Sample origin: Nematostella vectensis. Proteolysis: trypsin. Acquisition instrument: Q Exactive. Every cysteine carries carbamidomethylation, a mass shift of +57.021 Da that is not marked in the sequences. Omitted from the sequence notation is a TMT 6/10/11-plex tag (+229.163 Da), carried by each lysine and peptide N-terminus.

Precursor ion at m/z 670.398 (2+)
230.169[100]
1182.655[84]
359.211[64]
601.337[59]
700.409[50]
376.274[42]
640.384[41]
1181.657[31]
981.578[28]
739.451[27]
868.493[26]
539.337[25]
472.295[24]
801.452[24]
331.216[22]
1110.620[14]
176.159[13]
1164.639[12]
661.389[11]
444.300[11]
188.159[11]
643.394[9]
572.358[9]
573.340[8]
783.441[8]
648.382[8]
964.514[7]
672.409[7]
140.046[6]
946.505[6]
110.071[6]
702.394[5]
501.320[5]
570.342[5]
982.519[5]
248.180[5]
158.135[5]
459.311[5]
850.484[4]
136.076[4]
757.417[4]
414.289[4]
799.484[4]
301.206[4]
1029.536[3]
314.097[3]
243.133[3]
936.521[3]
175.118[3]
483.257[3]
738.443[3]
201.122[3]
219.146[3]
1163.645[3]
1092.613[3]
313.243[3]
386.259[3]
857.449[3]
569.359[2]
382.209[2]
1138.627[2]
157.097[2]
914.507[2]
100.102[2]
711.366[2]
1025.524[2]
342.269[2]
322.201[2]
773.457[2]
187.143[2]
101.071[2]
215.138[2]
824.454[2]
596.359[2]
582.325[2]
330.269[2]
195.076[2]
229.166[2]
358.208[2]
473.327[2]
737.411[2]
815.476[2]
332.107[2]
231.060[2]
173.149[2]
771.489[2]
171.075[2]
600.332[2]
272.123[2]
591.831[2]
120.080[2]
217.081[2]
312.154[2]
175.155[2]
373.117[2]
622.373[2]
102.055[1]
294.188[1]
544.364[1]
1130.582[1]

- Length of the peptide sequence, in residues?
  Its length is 7 residues.

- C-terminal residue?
  Lysine (K)

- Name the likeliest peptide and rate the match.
  EIEVTYK
Assignment confidence: almost certain, 99%
Other contenders: n/a

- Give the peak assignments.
  imm(E)	102.055
imm(Y)	136.076
internal VT	201.122
internal IE-CO	215.138
cleaved tag	230.169
internal IE	243.133
a1	331.216
b1	359.211
y1	376.274
a2	444.300
b2	472.295
y2	539.337
a3	573.340
b3	601.337
y3-H2O	622.373
y3	640.384
parent-H2O++	661.389
a4	672.409
b4	700.409
y4	739.451
a5	773.457
b5-H2O	783.441
b5	801.452
y5-H2O	850.484
y5	868.493
a6	936.521
b6-H2O	946.505
b6	964.514
y6	981.578